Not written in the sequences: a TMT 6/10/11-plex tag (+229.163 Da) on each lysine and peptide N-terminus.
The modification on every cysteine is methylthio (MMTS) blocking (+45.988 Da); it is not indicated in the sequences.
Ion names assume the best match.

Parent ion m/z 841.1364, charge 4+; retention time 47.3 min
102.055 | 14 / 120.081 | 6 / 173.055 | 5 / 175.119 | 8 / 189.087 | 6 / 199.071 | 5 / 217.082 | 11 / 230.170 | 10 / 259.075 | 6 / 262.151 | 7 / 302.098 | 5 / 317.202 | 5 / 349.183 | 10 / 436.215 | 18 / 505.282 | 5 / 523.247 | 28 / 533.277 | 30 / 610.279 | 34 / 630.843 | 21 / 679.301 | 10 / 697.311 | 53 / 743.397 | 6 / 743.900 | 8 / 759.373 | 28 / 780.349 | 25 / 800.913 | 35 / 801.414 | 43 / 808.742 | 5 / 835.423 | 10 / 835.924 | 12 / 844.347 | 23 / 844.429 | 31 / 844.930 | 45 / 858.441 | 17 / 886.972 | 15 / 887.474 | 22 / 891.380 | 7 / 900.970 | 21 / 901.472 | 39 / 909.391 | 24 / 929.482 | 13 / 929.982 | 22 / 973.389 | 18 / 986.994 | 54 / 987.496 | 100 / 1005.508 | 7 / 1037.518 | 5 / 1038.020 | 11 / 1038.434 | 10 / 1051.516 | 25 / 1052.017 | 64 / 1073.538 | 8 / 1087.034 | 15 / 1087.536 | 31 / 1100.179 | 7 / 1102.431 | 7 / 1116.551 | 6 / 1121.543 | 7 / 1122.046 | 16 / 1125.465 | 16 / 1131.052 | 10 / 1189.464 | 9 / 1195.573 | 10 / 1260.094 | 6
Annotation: 175.119 y1 +R, 262.151 y2 +S, 349.183 y3 +S, 436.215 y4 +S, 523.247 y5 +S, 610.279 y6 +S, 697.311 y7 +S, 844.347 y8 +M[+15.9949], 973.389 y9 +E, 1102.431 y10 +E, 1189.464 y11 +S, 317.202 b1 +S, 533.277 b3 +SE, 759.373 b5 +PE, 858.441 b6 +V, 1005.508 b7 +F, 630.843 b9++ +VR, 743.397 b11++ +PQ, 800.913 b12++ +D, 844.429 b13++ +S, 900.970 b14++ +I, 929.482 b15++ +G, 986.994 b16++ +D, 1051.516 b17++ +E, 1087.034 b18++ +A, 679.301 y7-H2O, 780.349 y8-CH4SO, 909.391 y9-CH4SO, 1038.434 y10-CH4SO, 1125.465 y11-CH4SO, 987.496 b7-H2O, 835.423 b13-H2O++, 1121.543 b19-H2O++, 1122.046 b19-NH3++, 505.282 a3, 173.055 GD internal, 189.087 SE-CO internal, 199.071 SE-H2O internal, 217.082 SE internal, 302.098 GDE internal, 102.055 immonium E, 120.081 immonium F, 230.170 tag ion, 743.900 b11++ iso1, 801.414 b12++ iso1, 835.924 b13-H2O++ iso1, 844.930 b13++ iso1, 901.472 b14++ iso1, 929.982 b15++ iso1, 1087.536 b18++ iso1
Proposed peptide: SSEPEVFVRPQDSIGDEASEEM[+15.9949]SSSSSSR
Certainty: 0.99
Alternatives: none close
PTMs: oxidation on M22 | Chemical formula: C133[13C]4H218N37[15N]O58S | Monoisotopic mass: 3360.5102 Da | Precursor mass error: +1.9 ppm | Species: Mus musculus | Order not fixed by the main ion series: S2-E3, P4-E5, V8-R9, P10-Q11

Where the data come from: Organism of origin: Mus musculus. Conditions of this sample: strain: C57BL/6J; material: quadriceps muscle; extract: TiO2 phosphopeptide enrichment (acetyl-lysine flow-through); sex: male; mixed groups: young, aged, aged + Corylin, pooled reference. Protease for the digest: trypsin. The peptides were measured on Orbitrap Fusion Lumos.